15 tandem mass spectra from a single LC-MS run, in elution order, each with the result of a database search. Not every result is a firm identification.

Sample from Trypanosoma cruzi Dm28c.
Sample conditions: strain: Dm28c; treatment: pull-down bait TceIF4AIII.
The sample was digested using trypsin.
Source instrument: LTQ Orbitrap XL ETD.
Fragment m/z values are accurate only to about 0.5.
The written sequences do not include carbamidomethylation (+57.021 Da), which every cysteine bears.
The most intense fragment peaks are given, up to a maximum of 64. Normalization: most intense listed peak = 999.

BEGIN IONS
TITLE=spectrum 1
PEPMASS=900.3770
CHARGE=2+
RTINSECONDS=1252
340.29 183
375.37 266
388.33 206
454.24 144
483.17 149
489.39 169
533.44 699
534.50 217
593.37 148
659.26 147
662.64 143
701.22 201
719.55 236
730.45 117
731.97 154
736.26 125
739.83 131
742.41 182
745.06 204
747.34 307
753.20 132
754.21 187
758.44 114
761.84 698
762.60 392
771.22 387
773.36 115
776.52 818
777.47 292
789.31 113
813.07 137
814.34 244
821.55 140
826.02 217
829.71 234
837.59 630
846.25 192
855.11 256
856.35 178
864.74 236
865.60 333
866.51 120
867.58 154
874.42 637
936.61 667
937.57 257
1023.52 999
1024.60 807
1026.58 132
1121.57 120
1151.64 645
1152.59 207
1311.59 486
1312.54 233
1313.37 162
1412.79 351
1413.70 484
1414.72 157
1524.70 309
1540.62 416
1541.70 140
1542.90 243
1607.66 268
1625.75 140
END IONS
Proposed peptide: MQQTCQSCGGEGTTVR (confidence 0.99)
Peak labels:
375.37,y3
533.44,y5
662.64,y6
719.55,y7
776.52,y8
936.61,y9
1023.52,y10
1151.64,y11
1311.59,y12
1412.79,y13
1540.62,y14
771.22,y14^2
388.33,b3
489.39,b4
1625.75,b15
758.44,y8-18
846.25,b7-18
1121.57,b10-17
1607.66,b15-18
534.50,y5 isotope
937.57,y9 isotope
1024.60,y10 isotope
1152.59,y11 isotope
1312.54,y12 isotope
1541.70,y14 isotope

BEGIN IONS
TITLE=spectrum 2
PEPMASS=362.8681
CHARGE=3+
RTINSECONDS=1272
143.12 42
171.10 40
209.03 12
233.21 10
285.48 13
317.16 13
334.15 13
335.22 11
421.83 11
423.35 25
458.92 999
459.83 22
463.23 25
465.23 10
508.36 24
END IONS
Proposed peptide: AVADQLKEGR (confidence 0.90)
Peak labels:
423.35,y7^2
458.92,y8^2
508.36,y9^2
171.10,b2
143.12,a2

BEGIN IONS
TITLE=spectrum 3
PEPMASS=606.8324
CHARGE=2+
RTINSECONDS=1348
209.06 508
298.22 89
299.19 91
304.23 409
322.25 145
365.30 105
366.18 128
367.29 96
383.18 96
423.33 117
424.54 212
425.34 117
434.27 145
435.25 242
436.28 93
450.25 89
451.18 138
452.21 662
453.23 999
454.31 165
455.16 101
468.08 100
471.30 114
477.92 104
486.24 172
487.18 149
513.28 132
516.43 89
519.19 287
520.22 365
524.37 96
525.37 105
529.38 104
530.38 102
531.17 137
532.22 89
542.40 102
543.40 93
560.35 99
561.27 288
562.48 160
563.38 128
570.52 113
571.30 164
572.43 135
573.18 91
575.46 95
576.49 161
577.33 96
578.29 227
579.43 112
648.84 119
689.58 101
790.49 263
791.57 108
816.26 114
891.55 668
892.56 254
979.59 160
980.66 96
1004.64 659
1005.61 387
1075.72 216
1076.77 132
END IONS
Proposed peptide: HAITTSPSAISK (confidence 0.99)
Peak labels:
689.58,y7
790.49,y8
891.55,y9
1004.64,y10
1075.72,y11
209.06,b2
322.25,b3
423.33,b4
524.37,b5
979.59,b10
304.23,b3-18
791.57,y8 isotope
892.56,y9 isotope
980.66,b10 isotope
1005.61,y10 isotope
1076.77,y11 isotope

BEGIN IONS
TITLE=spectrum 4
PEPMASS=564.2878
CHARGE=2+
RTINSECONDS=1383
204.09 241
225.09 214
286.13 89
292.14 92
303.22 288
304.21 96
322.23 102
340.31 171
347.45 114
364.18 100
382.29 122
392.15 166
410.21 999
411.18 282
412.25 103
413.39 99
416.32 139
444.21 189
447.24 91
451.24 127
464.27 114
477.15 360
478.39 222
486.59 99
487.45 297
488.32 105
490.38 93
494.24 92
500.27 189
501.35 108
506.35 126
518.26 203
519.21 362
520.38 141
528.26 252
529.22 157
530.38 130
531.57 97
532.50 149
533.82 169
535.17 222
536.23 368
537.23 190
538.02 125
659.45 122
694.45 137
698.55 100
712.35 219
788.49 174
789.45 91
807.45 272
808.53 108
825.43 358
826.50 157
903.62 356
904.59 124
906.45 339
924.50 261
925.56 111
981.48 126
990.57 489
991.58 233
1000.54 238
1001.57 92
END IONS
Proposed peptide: HSDEATALVGK (confidence 0.99)
Peak labels:
204.09,y2
303.22,y3
416.32,y4
487.45,y5
659.45,y7
788.49,y8
903.62,y9
990.57,y10
225.09,b2
340.31,b3
712.35,b7
825.43,b8
924.50,b9
981.48,b10
322.23,b3-18
451.24,b4-18
807.45,b8-18
906.45,b9-18
488.32,y5 isotope
789.45,y8 isotope
808.53,b8-18 isotope
826.50,b8 isotope
904.59,y9 isotope
925.56,b9 isotope
991.58,y10 isotope

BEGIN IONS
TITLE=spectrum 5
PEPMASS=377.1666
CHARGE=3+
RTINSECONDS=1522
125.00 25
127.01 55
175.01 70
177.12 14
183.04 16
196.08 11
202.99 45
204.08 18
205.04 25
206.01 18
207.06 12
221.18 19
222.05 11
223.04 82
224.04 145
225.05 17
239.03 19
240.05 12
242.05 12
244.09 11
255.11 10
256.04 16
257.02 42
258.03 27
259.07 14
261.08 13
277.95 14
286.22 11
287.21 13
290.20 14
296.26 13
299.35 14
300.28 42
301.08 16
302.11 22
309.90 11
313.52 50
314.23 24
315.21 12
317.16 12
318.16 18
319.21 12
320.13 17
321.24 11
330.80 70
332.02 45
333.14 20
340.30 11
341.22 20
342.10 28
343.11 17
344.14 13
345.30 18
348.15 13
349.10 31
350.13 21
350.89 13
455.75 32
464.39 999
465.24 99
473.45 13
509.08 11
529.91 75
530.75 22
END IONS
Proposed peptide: AMWDAHENR (confidence 0.75)
Peak labels:
464.39,y7^2
529.91,y8^2
202.99,b2

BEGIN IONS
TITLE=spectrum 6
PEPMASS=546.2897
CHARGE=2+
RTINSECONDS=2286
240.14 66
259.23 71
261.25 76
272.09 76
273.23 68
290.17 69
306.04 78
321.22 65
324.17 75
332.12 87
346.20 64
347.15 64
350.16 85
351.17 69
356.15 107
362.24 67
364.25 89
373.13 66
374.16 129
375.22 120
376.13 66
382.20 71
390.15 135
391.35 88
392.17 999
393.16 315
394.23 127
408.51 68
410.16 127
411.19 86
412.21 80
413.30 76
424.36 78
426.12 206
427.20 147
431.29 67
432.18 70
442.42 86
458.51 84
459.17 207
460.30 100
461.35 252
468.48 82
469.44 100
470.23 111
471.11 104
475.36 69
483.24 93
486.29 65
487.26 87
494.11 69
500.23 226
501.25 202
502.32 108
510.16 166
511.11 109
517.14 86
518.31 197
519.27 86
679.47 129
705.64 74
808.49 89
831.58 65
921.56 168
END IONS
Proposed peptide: AVIEEFAANK (confidence 0.90)
Peak labels:
261.25,y2
332.12,y3
679.47,y6
808.49,y7
921.56,y8
461.35,y8^2
831.58,b8

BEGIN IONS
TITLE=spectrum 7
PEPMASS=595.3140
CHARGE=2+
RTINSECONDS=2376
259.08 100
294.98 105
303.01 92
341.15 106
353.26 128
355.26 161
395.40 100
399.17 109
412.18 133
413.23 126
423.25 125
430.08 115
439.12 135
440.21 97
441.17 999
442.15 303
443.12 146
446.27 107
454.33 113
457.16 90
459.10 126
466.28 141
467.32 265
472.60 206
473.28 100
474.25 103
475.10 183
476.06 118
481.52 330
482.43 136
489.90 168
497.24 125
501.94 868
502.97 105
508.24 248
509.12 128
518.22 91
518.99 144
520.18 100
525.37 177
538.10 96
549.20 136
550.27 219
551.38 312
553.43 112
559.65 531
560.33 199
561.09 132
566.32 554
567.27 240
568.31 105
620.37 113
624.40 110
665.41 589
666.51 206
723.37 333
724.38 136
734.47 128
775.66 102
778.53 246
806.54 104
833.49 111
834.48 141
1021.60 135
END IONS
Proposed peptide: APDQLVVYER (confidence 0.99)
Peak labels:
467.32,y3
566.32,y4
665.41,y5
778.53,y6
1021.60,y8
412.18,b4
525.37,b5
624.40,b6
723.37,b7
567.27,y4 isotope
666.51,y5 isotope
724.38,b7 isotope

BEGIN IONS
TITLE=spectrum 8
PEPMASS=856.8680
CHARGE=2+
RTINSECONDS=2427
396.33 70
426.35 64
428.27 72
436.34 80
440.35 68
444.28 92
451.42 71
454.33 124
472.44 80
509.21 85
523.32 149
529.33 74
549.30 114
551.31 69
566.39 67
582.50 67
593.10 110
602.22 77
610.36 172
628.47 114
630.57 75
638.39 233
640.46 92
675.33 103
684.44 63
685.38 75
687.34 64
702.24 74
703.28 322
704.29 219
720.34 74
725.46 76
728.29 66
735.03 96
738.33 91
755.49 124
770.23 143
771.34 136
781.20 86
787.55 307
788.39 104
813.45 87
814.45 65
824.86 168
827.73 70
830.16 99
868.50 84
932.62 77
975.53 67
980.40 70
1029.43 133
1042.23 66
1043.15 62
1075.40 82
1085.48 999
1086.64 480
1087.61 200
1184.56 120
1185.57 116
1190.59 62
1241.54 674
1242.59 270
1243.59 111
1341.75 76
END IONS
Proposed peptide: VGDTVGVGCMVDSCEK (confidence 0.99)
Peak labels:
436.34,y3
523.32,y4
638.39,y5
868.50,y7
1085.48,y9
1184.56,y10
593.10,y10^2
1241.54,y11
472.44,b5
529.33,b6
628.47,b7
685.38,b8
1190.59,b12
720.34,y6-17
454.33,b5-18
610.36,b7-18
444.28,a5
1086.64,y9 isotope
1242.59,y11 isotope

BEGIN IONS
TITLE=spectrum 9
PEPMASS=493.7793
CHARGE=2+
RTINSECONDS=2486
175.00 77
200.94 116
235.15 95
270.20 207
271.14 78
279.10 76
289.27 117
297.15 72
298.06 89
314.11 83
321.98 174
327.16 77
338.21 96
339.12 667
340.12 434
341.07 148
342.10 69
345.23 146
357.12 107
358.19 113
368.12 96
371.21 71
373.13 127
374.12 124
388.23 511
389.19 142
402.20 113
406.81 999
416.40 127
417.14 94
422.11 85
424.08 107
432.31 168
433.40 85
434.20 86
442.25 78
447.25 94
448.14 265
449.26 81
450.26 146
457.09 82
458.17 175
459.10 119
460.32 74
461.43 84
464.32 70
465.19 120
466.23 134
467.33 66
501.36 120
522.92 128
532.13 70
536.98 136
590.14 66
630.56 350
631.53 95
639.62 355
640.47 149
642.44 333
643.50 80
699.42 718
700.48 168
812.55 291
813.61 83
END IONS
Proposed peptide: SSLGPIGLDK (confidence 0.99)
Peak labels:
432.31,y4
642.44,y6
321.98,y6^2
699.42,y7
812.55,y8
406.81,y8^2
175.00,b2
345.23,b4
442.25,b5
270.20,b3-18
327.16,b4-18
643.50,y6 isotope
700.48,y7 isotope
813.61,y8 isotope

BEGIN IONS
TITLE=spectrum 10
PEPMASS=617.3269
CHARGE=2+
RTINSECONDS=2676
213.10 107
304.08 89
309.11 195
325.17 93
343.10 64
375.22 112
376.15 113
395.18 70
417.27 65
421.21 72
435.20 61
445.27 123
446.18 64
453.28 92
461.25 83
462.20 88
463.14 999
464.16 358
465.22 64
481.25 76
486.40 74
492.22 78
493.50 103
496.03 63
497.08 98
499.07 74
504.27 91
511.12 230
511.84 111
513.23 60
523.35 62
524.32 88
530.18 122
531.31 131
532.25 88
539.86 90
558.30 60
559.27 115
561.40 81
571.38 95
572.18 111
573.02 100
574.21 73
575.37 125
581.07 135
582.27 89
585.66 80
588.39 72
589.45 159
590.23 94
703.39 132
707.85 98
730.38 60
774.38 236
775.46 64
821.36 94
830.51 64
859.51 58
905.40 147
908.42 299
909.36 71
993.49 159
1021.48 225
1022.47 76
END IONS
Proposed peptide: VLEAFDALAER (confidence 0.90)
Peak labels:
304.08,y2
375.22,y3
559.27,y5
821.36,y7
1021.48,y9
213.10,b2
859.51,b8
395.18,b4-18
1022.47,y9 isotope

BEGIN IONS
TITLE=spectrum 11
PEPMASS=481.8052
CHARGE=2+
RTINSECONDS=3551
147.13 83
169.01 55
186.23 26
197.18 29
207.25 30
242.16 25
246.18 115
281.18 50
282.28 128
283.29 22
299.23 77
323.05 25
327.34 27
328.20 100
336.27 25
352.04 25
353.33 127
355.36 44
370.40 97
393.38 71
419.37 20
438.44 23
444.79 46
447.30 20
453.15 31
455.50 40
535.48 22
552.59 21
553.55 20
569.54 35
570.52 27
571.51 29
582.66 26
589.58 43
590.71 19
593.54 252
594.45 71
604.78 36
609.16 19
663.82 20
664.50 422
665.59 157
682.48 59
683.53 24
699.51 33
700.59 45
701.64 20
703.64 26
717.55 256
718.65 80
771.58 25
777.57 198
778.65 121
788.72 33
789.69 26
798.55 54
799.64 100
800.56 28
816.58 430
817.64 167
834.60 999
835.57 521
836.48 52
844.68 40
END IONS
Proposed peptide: KGLAISFVK (confidence 0.99)
Peak labels:
147.13,y1
246.18,y2
393.38,y3
593.54,y5
664.50,y6
777.57,y7
834.60,y8
186.23,b2
299.23,b3
370.40,b4
717.55,b7
816.58,b8
282.28,b3-17
353.33,b4-17
699.51,b7-18
798.55,b8-18
799.64,b8-17
594.45,y5 isotope
665.59,y6 isotope
718.65,b7 isotope
778.65,y7 isotope
800.56,b8-17 isotope
817.64,b8 isotope
835.57,y8 isotope

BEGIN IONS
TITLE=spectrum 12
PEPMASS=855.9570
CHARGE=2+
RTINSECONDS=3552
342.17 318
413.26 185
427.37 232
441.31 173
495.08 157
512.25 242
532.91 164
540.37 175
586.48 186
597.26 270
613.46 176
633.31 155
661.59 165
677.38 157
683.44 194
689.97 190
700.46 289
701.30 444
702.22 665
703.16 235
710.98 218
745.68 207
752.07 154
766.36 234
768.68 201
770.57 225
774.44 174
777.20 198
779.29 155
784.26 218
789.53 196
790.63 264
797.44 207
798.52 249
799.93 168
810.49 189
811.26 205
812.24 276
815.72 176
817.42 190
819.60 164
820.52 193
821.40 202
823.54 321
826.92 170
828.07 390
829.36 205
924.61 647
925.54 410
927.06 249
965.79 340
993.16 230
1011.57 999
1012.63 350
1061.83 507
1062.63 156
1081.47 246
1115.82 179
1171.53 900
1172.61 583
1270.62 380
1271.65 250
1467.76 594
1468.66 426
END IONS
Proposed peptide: LLDVVCSPENLNIPK (confidence 0.90)
Peak labels:
924.61,y8
1011.57,y9
1171.53,y10
586.48,y10^2
1270.62,y11
342.17,b3
441.31,b4
540.37,b5
700.46,b6
1467.76,b13
810.49,y7-17
413.26,a4
925.54,y8 isotope
1012.63,y9 isotope
1172.61,y10 isotope
1271.65,y11 isotope
1468.66,b13 isotope

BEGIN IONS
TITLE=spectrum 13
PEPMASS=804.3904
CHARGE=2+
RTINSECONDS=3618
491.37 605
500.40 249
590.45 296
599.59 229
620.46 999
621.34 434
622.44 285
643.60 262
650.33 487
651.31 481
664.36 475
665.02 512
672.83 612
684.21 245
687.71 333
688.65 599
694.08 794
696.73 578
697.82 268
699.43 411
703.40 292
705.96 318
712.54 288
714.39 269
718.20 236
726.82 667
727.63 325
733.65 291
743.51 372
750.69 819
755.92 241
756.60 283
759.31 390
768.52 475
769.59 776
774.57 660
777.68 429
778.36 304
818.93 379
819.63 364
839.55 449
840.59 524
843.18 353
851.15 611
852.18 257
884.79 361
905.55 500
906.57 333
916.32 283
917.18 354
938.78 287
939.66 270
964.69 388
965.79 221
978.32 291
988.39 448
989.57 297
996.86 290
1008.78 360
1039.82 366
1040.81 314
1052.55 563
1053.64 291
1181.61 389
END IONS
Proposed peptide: LAIEEFDGIEMANR (confidence 0.90)
Peak labels:
491.37,y4
620.46,y5
905.55,y8
1052.55,y9
1181.61,y10
712.54,y12^2
703.40,b6
621.34,y5 isotope
906.57,y8 isotope
1053.64,y9 isotope

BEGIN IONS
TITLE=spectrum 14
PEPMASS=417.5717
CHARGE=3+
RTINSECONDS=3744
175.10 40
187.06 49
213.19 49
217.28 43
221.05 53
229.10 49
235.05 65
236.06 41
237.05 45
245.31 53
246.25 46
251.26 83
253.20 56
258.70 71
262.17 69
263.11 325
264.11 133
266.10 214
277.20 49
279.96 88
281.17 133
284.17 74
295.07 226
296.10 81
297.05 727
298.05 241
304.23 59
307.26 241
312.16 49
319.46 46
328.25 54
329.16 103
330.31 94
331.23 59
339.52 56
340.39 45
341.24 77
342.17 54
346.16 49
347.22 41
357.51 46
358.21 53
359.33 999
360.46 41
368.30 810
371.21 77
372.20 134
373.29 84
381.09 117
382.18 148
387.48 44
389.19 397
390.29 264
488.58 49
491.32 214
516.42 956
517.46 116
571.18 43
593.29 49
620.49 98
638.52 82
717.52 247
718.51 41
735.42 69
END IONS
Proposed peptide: RFIVPFTQSR (confidence 0.99)
Peak labels:
175.10,y1
262.17,y2
491.32,y4
638.52,y5
735.42,y6
368.30,y6^2
304.23,b2
516.42,b4
307.26,b5^2
381.09,b6^2
359.33,y6-18^2
389.19,a3
517.46,b4 isotope

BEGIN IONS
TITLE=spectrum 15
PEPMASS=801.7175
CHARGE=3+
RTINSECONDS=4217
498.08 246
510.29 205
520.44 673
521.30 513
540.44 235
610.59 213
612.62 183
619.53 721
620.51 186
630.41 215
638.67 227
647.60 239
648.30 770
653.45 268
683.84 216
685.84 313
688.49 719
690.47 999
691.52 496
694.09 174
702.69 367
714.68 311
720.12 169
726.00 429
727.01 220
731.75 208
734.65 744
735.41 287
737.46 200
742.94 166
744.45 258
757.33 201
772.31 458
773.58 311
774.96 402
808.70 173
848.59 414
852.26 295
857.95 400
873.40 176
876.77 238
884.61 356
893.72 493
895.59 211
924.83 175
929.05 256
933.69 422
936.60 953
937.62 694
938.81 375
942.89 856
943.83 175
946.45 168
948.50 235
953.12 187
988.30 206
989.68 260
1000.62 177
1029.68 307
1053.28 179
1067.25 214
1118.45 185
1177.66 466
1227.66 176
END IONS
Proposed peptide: RDEITVDSIM[+15.9949]QYFVAVDEEK (confidence 0.90)
Peak labels:
520.44,y4
619.53,y5
690.47,y6
936.60,y8
1227.66,y10
744.45,y12^2
714.68,b6
1029.68,b9
734.65,b12^2
942.89,b16^2
620.51,y5 isotope
691.52,y6 isotope
937.62,y8 isotope